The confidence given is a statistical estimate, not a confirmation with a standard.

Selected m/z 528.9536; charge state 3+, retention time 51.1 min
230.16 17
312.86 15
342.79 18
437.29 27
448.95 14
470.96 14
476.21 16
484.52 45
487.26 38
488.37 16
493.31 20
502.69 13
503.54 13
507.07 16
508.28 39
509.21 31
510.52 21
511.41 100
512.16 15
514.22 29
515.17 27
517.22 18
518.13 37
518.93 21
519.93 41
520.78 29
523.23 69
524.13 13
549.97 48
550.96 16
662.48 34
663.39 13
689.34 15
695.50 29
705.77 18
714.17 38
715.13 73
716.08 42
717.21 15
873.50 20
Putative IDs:
1) [TMT6plex]-TRGPAPSAMPQSR (confidence 0.99)
PTMs: a TMT 6/10/11-plex tag on the N-terminus
Formula: C63[13C]4H114N21[15N]O20S
Calculated mass: 1583.8405 Da
Error: -1.0 ppm
Protein match: Spectrin beta chain, non-erythrocytic 2 (SPTBN2, O15020)
Protein's organism: Homo sapiens
Neutral mass: 1583.839 Da
Fragment matches:
230.16 17 ?
312.86 15 ?
342.79 18 ?
437.29 27 y8²⁺
448.95 14 b7²⁺
470.96 14 ?
476.21 16 ?
484.52 45 b8²⁺
487.26 38 y4 or b2
488.37 16 ?
493.31 20 ?
502.69 13 ?
503.54 13 ?
507.07 16 ?
508.28 39 ?
509.21 31 ?
510.52 21 ?
511.41 100 ?
512.16 15 ?
514.22 29 ?
515.17 27 ?
517.22 18 ?
518.13 37 ?
518.93 21 ?
519.93 41 ?
520.78 29 ?
523.23 69 precursor-H2O³⁺
524.13 13 ?
549.97 48 y11²⁺ or b9²⁺
550.96 16 ?
662.48 34 b11²⁺
663.39 13 ?
689.34 15 y6
695.50 29 ?
705.77 18 b12²⁺
714.17 38 ?
715.13 73 ?
716.08 42 ?
717.21 15 ?
873.50 20 y8

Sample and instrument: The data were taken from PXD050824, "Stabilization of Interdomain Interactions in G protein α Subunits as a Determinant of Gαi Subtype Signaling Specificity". The sample analysed here came from Homo sapiens. The digestion used trypsin. Instrument: Orbitrap Fusion (fragmentation by CID). MS2 resolution: low (0.5 m/z tolerance).